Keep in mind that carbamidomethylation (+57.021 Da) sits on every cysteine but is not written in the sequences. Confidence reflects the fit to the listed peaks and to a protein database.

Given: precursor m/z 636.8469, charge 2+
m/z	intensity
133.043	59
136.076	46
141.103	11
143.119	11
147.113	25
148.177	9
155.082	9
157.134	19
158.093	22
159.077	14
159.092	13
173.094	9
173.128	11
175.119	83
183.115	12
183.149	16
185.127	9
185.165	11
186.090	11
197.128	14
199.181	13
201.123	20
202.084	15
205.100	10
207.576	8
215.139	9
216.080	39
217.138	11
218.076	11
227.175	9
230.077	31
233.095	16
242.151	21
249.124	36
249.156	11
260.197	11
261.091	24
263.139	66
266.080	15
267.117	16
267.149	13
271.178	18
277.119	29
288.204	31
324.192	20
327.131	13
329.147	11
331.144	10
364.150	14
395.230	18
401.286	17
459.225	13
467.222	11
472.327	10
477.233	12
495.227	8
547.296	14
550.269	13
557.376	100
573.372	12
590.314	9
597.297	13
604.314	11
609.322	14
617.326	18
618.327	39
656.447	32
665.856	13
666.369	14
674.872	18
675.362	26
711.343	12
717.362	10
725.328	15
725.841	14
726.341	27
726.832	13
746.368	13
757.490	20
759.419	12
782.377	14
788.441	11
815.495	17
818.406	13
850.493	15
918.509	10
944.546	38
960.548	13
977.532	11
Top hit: NDVEELTALLR
Confidence: very strong, 99%
Could also be: none in contention
Modifications: none | Elemental formula: C54H93N15O20 | Share of listed intensity explained: 18% | Bond coverage: 8 of 10 | Source protein: Smoothelin (SMTN, P53814) | Position in protein: 90-100 | Organism: Homo sapiens | Neutral mass: 1271.679 Da | Specificity: one end was not made by the enzyme | Order not shown by the fragments: N1-D2, E5-L6
Labelled peaks: 175.119 is y1+; 288.204 is y2+; 401.286 is y3+; 472.327 is y4+; 573.372 is y5+; 815.495 is y7+; 944.546 is y8+; 230.077 is b2+; 329.147 is b3+; 158.093 is y1-NH3+; 271.178 is y2-NH3+; 202.084 is a2+

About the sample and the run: Organism of origin: Homo sapiens. Sample details: strain: HEK293T; material: cells; genotype: overexpression of GFP-USF2; treatment: GFP-Trap pull-down (bait GFP-USF2); extract: GFP-Trap eluate. Digested with trypsin. Which instrument and fragmentation? Orbitrap Exploris 240 and HCD.